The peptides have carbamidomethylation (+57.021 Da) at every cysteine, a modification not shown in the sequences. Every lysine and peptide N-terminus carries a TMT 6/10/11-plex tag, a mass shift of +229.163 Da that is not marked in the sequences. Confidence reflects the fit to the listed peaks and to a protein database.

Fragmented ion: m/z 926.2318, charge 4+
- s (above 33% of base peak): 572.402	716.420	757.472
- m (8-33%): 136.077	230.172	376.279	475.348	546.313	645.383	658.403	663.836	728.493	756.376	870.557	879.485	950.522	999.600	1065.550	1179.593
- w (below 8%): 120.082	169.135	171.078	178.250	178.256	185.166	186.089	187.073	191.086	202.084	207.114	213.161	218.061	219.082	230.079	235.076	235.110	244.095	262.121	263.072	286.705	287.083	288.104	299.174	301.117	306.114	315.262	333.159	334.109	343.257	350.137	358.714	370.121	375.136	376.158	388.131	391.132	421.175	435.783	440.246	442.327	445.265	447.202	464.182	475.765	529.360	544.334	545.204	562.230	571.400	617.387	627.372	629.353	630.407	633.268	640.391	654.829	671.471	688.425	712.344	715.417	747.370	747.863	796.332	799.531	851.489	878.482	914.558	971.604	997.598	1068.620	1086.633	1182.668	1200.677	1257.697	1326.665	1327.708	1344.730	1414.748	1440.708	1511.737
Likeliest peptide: LVSEVLESNGSSSM[Oxidation]ASVCGSTLSLM[Oxidation]DAGVPVK (0.99)
Mods: oxidation on M14 and oxidation on M25
Formula: C149[13C]8H267N37[15N]2O56S3
Calculated monoisotopic mass: 3700.8615 Da
Error: +9.9 ppm
Cleavages seen: 18 of 31
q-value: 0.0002
Precursor neutral mass: 3700.898 Da
Residues the ladder does not order: S12-M25
Fragment annotation: 376.279: y(1), 475.348: y(2), 572.402: y(3), 286.705: y(3)^2, 671.471: y(4), 728.493: y(5), 799.531: y(6), 914.558: y(7), 1179.593: y(21)^2, 343.257: b(1), 442.327: b(2), 529.360: b(3), 658.403: b(4), 757.472: b(5), 870.557: b(6), 999.600: b(7), 1086.633: b(8), 1200.677: b(9), 1257.697: b(10), 1344.730: b(11), 997.598: y(8)-CH4SO, 640.391: b(4)-H2O, 1068.620: b(8)-H2O, 1182.668: b(9)-H2O, 1327.708: b(11)-NH3, 1414.748: b(12)-NH3, 315.262: a(1), 630.407: a(4), 971.604: a(7), 185.166: internal VL-CO, 187.073: internal DA, 191.086: internal M[Oxidation]A-CO, 202.084: internal SN, 213.161: internal VL, 218.061: internal CG, 219.082: internal M[Oxidation]A, 235.076: internal SM[Oxidation], 244.095: internal DAG, 263.072: internal M[Oxidation]D, 288.104: internal SM[Oxidation]A-H2O, 306.114: internal SM[Oxidation]A, 334.109: internal M[Oxidation]DA, 376.158: internal LM[Oxidation]D, 391.132: internal M[Oxidation]DAG, 230.172: tag ion

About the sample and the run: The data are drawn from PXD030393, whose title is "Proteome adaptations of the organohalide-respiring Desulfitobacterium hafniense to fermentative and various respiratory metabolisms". Sample origin: Desulfitobacterium hafniense DCB-2. Experimental condition: strain: DCB-2; material: cells; extract: OFF-Gel peptide fraction; fraction: 01. Enzyme used for proteolysis: trypsin. Fragmentation was carried out by HCD, with Orbitrap Fusion Lumos as the instrument.